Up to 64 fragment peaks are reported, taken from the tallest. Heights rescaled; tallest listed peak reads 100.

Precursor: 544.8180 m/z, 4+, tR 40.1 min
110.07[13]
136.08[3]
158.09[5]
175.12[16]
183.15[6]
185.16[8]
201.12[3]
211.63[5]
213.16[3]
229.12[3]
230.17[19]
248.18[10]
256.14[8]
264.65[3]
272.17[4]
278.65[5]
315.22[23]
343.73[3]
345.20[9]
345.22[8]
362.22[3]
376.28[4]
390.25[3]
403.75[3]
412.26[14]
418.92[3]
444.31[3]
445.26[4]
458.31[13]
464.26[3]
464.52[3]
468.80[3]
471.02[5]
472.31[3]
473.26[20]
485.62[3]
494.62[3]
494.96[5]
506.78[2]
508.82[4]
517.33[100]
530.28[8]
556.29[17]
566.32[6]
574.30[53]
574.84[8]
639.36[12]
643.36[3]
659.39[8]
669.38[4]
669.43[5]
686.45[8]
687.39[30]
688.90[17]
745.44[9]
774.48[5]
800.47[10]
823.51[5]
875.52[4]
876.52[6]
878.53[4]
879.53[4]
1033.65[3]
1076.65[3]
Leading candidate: [TMT6plex]-DQTIIVEDPIHGPK[TMT6plex]R - 0.99
Intensity explained: 77%
Backbone bonds with an ion: 13 of 14
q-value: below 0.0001
Precursor neutral mass: 2175.243 Da
Stretches of unproven order: P13-K14
Identified fragments:
517.33	y7²⁺
574.30	b3
687.39	b4
315.22	y3²⁺
473.26	b2
230.17	intact tag
556.29	b3-H2O
688.90	y10²⁺
175.12	y1
412.26	y5²⁺
110.07	imm(H)
639.36	y9²⁺
800.47	b5
345.20	b1
745.44	y11²⁺
686.45	y4
345.22	y7³⁺
659.39	a4
185.16	internal IV-CO
574.84	y8²⁺
566.32	y8-NH3²⁺
669.43	y4-NH3
823.51	y5
158.09	y1-NH3
508.82	y7-NH3²⁺
669.38	b4-H2O
445.26	a2
403.75	y5-NH3²⁺
201.12	internal VE-CO
343.73	y4²⁺
213.16	internal IV
1033.65	y7
229.12	internal VE
468.80	y6²⁺

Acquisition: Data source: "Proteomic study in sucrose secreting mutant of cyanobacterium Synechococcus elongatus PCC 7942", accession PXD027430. The sample material stems from Synechococcus elongatus PCC 7942 = FACHB-805. Protein pellets digested with trypsin in ammonium bicarbonate/trifluoroethanol after TCEP/iodoacetamide; C18 StageTip cleanup; TMT labelling, pooled, SepPak cleanup; nanoLC C18 125 min gradient; Q Exactive HF-X, top-10 HCD. Experimental condition: strain: PCC 7942. For digestion, trypsin was used.